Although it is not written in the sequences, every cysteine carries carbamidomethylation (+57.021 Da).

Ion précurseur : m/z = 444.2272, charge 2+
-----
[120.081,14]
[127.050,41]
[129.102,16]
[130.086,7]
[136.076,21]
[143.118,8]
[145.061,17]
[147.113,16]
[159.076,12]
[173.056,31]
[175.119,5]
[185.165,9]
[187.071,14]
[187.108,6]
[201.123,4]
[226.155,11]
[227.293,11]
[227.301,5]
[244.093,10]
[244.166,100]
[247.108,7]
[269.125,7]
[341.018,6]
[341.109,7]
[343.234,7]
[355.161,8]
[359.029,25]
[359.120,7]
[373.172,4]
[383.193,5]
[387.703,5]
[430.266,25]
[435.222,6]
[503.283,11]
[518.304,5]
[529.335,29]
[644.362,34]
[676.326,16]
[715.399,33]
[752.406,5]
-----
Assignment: GDADVSVPK
Confidence: very high, 99%
Other contenders: n/a
Molecular formula: C37H62N10O15; Mass error: +0.3 ppm; Bonds covered: 7 of 8; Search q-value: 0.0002; From protein: Neuroblast differentiation-associated protein AHNAK (AHNAK, Q09666); Position in protein: 1871-1879; Organism: Homo sapiens; Measured neutral mass: 886.440 Da
Fragment annotation: 129.102 = y(1)-H2O, 130.086 = y(1)-NH3, 145.061 = a(2), 147.113 = y(1), 159.076 = DA-CO internal, 173.056 = b(2), 187.071 = DA internal, 187.108 = VS internal, 226.155 = y(2)-H2O, 244.093 = b(3), 244.166 = y(2), 341.109 = b(4)-H2O, 343.234 = y(3), 359.120 = b(4), 373.172 = ADVS internal, 430.266 = y(4), 435.222 = precursor-H2O(2+), 529.335 = y(5), 644.362 = y(6), 715.399 = y(7)

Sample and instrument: The sample was sourced from Homo sapiens. Digested with trypsin. Acquisition: HCD on Orbitrap Exploris 480.